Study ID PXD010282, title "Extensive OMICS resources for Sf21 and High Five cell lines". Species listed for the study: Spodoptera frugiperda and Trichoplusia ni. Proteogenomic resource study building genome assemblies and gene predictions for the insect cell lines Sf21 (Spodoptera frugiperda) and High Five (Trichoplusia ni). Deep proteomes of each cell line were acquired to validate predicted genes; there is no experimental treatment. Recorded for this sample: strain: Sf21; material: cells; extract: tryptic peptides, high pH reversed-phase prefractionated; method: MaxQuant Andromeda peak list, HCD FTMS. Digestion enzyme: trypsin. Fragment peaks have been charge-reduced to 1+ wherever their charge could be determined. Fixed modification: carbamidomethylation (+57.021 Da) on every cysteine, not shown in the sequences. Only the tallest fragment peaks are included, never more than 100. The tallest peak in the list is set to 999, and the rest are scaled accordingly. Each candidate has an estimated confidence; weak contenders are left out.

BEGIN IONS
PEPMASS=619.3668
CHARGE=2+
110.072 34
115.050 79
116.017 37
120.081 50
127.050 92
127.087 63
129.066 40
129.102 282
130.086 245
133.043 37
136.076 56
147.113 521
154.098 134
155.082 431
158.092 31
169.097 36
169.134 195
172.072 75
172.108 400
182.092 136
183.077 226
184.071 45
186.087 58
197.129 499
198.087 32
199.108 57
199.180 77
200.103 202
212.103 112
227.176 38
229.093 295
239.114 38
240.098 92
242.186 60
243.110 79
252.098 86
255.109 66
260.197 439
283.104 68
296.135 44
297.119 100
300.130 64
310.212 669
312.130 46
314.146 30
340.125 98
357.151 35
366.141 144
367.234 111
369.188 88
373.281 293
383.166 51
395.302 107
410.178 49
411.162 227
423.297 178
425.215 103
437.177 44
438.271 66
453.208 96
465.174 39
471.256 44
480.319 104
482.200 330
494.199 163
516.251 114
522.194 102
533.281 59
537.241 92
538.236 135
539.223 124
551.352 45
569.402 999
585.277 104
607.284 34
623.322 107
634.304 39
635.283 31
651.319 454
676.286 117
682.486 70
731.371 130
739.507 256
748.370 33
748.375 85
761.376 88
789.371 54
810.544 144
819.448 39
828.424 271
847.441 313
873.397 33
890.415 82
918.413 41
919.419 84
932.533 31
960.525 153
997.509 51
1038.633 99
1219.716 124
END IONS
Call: QAGGNAGIPVIIK, very strong, 99%
PTMs: none; Calculated monoisotopic mass: 1236.7190 Da; Matched intensity: 66%; Backbone bonds with an ion: 9 of 12; Measured neutral mass: 1236.719 Da; Order not fixed by the main ion series: Q1-A2, P9-V10
Fragment assignments:
m/z 115.050: int(GG)
m/z 129.066: int(AG)
m/z 129.102: y1-H2O
m/z 130.086: y1-NH3
m/z 147.113: y1
m/z 158.092: int(NA-CO)
m/z 169.134: int(PV-CO)
m/z 172.072: int(GN)
m/z 172.108: a2
m/z 182.092: b2-H2O
m/z 183.077: b2-NH3
m/z 186.087: int(NA)
m/z 197.129: int(PV)
m/z 199.180: int(II-CO)
m/z 200.103: b2
m/z 227.176: int(II)
m/z 229.093: int(GGN)
m/z 239.114: b3-H2O
m/z 240.098: b3-NH3
m/z 242.186: y2-H2O
m/z 243.110: int(GNA)
m/z 260.197: y2
m/z 296.135: b4-H2O
m/z 297.119: b4-NH3
m/z 300.130: int(AGGN)
m/z 310.212: int(IPV)
m/z 314.146: b4
m/z 367.234: int(GIPV)
m/z 373.281: y3
m/z 410.178: b5-H2O
m/z 411.162: b5-NH3
m/z 423.297: int(IPVI)
m/z 482.200: b6-NH3
m/z 538.236: b7-H2O
m/z 539.223: b7-NH3
m/z 569.402: y5
m/z 651.319: b8-H2O
m/z 682.486: y6
m/z 739.507: y7
m/z 748.375: b9-H2O
m/z 810.544: y8
m/z 847.441: b10-H2O
m/z 960.525: b11-H2O
m/z 1038.633: y11